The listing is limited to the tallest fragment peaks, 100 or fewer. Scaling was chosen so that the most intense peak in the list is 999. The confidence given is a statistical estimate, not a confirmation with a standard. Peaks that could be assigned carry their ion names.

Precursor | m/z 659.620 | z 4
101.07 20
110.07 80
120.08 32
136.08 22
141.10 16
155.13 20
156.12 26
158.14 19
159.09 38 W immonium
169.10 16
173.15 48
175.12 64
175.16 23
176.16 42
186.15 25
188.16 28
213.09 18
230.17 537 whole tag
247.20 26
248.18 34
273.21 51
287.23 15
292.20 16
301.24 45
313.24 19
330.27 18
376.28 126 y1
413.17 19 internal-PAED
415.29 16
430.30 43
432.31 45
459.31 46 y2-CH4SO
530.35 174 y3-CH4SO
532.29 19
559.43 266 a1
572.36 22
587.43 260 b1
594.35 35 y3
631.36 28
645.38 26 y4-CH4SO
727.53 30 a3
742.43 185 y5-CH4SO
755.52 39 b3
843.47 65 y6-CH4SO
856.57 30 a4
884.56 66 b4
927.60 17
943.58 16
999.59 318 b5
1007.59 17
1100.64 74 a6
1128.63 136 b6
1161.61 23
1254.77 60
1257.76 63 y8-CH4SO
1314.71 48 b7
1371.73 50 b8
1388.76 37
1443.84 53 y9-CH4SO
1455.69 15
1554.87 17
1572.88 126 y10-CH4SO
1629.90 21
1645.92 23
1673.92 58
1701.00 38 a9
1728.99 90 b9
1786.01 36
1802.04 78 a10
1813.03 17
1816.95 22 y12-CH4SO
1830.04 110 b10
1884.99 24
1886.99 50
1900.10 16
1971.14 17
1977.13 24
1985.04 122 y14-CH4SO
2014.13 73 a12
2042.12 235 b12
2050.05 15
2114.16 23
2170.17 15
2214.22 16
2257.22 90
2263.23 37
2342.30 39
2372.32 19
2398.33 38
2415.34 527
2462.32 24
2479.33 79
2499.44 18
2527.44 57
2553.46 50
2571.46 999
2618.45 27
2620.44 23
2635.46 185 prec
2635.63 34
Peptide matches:
- (tmt)-K(tmt)PAEDEWGK(tmt)TPDAM(ox)K(tmt), 99%
Elemental formula: C106[13C]16H195N23[15N]4O34S; Monoisotopic mass: 2634.4499 Da; Bonds covered: 11 of 14; Protein match: Ferritin light chain (FTL, P02792); Residues: 84-98; Taxon: Homo sapiens; Precursor neutral mass: 2634.451 Da; Residues the ladder does not order: P2-A3, P11-D12, A13-M14

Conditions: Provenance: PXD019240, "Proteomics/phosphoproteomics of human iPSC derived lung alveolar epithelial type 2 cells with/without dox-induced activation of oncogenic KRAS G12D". The sample material stems from Homo sapiens. The sample: strain: iPSC line with NKX2-1 GFP and SFTPC tdTomato reporters; material: iPSC-derived alveolar epithelial type 2 cells; genotype: doxycycline-inducible KRAS G12D in AAVS1; extract: whole proteome; tmt mix: doxycycline vs vehicle. The sample was digested using trypsin. Recorded on Q Exactive HF-X. Fragment peaks have been charge-reduced to 1+ wherever their charge could be determined.